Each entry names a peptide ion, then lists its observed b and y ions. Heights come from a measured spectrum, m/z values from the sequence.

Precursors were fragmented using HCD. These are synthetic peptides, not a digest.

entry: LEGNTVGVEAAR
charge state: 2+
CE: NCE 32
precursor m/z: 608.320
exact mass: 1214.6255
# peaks
m/z: 175.119; Int: 6 [y1]
m/z: 243.134; Int: 33 [b2]
m/z: 246.156; Int: 3 [y2]
m/z: 300.155; Int: 7 [b3]
m/z: 317.193; Int: 9 [y3]
m/z: 414.198; Int: 3 [b4]
m/z: 446.236; Int: 14 [y4]
m/z: 487.257; Int: 1 [y10 2+]
m/z: 515.246; Int: 3 [b5]
m/z: 545.304; Int: 8 [y5]
m/z: 602.326; Int: 100 [y6]
m/z: 614.314; Int: 1 [b6]
m/z: 701.394; Int: 41 [y7]
m/z: 802.442; Int: 23 [y8]
m/z: 899.447; Int: 2 [b9]
m/z: 916.485; Int: 9 [y9]
m/z: 973.506; Int: 62 [y10]
m/z: 1102.549; Int: 9 [y11]
END

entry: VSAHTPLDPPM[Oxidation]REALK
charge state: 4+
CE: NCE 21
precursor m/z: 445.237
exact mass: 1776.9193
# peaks
m/z: 147.113; Int: 2 [y1]
m/z: 187.108; Int: 4 [b2]
m/z: 248.629; Int: 2 [b5 2+]
m/z: 319.844; Int: 3 [y8 3+]
m/z: 395.204; Int: 2 [b4]
m/z: 411.211; Int: 12 [b8 2+]
m/z: 428.232; Int: 5 [y11 3+]
m/z: 430.737; Int: 2 [y7 2+]
m/z: 461.915; Int: 2 [y12 3+]
m/z: 479.263; Int: 100 [y8 2+]
m/z: 496.251; Int: 3 [b5]
m/z: 507.601; Int: 4 [y13 3+]
m/z: 531.280; Int: 10 [y14 3+]
m/z: 536.776; Int: 6 [y9 2+]
m/z: 560.291; Int: 55 [y15 3+]
m/z: 641.845; Int: 11 [y11 2+]
m/z: 692.369; Int: 4 [y12 2+]
m/z: 821.415; Int: 2 [b8]
END

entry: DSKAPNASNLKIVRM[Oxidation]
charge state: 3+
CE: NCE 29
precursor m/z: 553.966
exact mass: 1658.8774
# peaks
m/z: 166.053; Int: 2 [y1]
m/z: 203.066; Int: 2 [b2]
m/z: 331.161; Int: 8 [b3]
m/z: 331.705; Int: 4 [y5 2+]
m/z: 402.198; Int: 23 [b4]
m/z: 421.223; Int: 6 [y3]
m/z: 488.784; Int: 2 [y8 2+]
m/z: 524.303; Int: 2 [y9 2+]
m/z: 534.307; Int: 13 [y4]
m/z: 581.324; Int: 4 [y10 2+]
m/z: 629.850; Int: 100 [y11 2+]
m/z: 662.402; Int: 8 [y5]
m/z: 665.369; Int: 56 [y12 2+]
m/z: 729.417; Int: 4 [y13 2+]
m/z: 885.406; Int: 2 [b9]
END

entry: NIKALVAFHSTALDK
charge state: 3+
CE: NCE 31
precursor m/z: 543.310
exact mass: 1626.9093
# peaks
m/z: 147.113; Int: 65 [y1]
m/z: 228.134; Int: 25 [b2]
m/z: 262.140; Int: 21 [y2]
m/z: 386.203; Int: 34 [y7 2+]
m/z: 427.266; Int: 10 [b4]
m/z: 459.738; Int: 11 [y8 2+]
m/z: 495.256; Int: 16 [y9 2+]
m/z: 497.795; Int: 10 [b9 2+]
m/z: 544.790; Int: 18 [y10 2+]
m/z: 547.309; Int: 9 [y5]
m/z: 601.332; Int: 23 [y11 2+]
m/z: 627.354; Int: 9 [b12 2+]
m/z: 634.341; Int: 48 [y6]
m/z: 636.851; Int: 45 [y12 2+]
m/z: 700.898; Int: 100 [y13 2+]
m/z: 710.456; Int: 11 [b7]
m/z: 741.409; Int: 20 [b14 2+]
m/z: 757.440; Int: 12 [y14 2+]
m/z: 771.400; Int: 23 [y7]
m/z: 857.524; Int: 14 [b8]
m/z: 918.468; Int: 11 [y8]
m/z: 989.505; Int: 26 [y9]
END

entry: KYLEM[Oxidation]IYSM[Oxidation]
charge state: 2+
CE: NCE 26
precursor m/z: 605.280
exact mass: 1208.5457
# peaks
m/z: 166.053; Int: 60 [y1]
m/z: 253.085; Int: 100 [y2]
m/z: 292.166; Int: 4 [b2]
m/z: 341.167; Int: 3 [b5 2+]
m/z: 397.709; Int: 1 [b6 2+]
m/z: 405.250; Int: 10 [b3]
m/z: 416.149; Int: 31 [y3]
m/z: 479.241; Int: 2 [b7 2+]
m/z: 522.757; Int: 4 [b8 2+]
m/z: 529.233; Int: 8 [y4]
m/z: 534.292; Int: 6 [b4]
m/z: 676.268; Int: 6 [y5]
m/z: 681.328; Int: 14 [b5]
m/z: 794.412; Int: 51 [b6]
m/z: 805.311; Int: 4 [y6]
m/z: 918.395; Int: 2 [y7]
m/z: 957.475; Int: 81 [b7]
m/z: 1044.507; Int: 37 [b8]
END

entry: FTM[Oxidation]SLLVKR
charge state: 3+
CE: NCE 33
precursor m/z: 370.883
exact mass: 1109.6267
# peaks
m/z: 175.119; Int: 78 [y1]
m/z: 201.645; Int: 3 [y3 2+]
m/z: 249.123; Int: 6 [b2]
m/z: 258.187; Int: 6 [y4 2+]
m/z: 303.214; Int: 35 [y2]
m/z: 314.729; Int: 6 [y5 2+]
m/z: 358.245; Int: 11 [y6 2+]
m/z: 402.282; Int: 65 [y3]
m/z: 431.763; Int: 11 [y7 2+]
m/z: 482.286; Int: 7 [y8 2+]
m/z: 483.191; Int: 3 [b4]
m/z: 515.366; Int: 84 [y4]
m/z: 628.450; Int: 40 [y5]
m/z: 715.482; Int: 100 [y6]
m/z: 862.518; Int: 3 [y7]
END

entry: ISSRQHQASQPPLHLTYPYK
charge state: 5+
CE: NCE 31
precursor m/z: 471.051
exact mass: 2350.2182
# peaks
m/z: 147.113; Int: 52 [y1]
m/z: 201.123; Int: 6 [b2]
m/z: 204.118; Int: 13 [y3 2+]
m/z: 279.816; Int: 3 [b7 3+]
m/z: 303.495; Int: 2 [b8 3+]
m/z: 310.176; Int: 34 [y2]
m/z: 332.505; Int: 2 [b9 3+]
m/z: 355.191; Int: 16 [b6 2+]
m/z: 407.229; Int: 100 [y3]
m/z: 410.229; Int: 18 [y10 3+]
m/z: 419.220; Int: 74 [b7 2+]
m/z: 444.257; Int: 2 [b4]
m/z: 454.738; Int: 77 [b8 2+]
m/z: 461.245; Int: 43 [y7 2+]
m/z: 498.254; Int: 65 [b9 2+]
m/z: 517.787; Int: 8 [y8 2+]
m/z: 523.274; Int: 17 [b14 3+]
m/z: 548.291; Int: 8 [y14 3+]
m/z: 562.284; Int: 25 [b10 2+]
m/z: 566.313; Int: 42 [y9 2+]
m/z: 570.292; Int: 19 [y4]
m/z: 572.315; Int: 3 [b5]
m/z: 594.652; Int: 3 [b16 3+]
m/z: 610.810; Int: 6 [b11 2+]
m/z: 614.840; Int: 81 [y10 2+]
m/z: 671.340; Int: 26 [y5]
m/z: 709.374; Int: 47 [b6]
m/z: 715.879; Int: 13 [b13 2+]
m/z: 784.424; Int: 36 [y6]
m/z: 837.433; Int: 7 [b7]
m/z: 921.483; Int: 20 [y7]
m/z: 1034.567; Int: 6 [y8]
m/z: 1123.560; Int: 3 [b10]
m/z: 1131.620; Int: 11 [y9]
END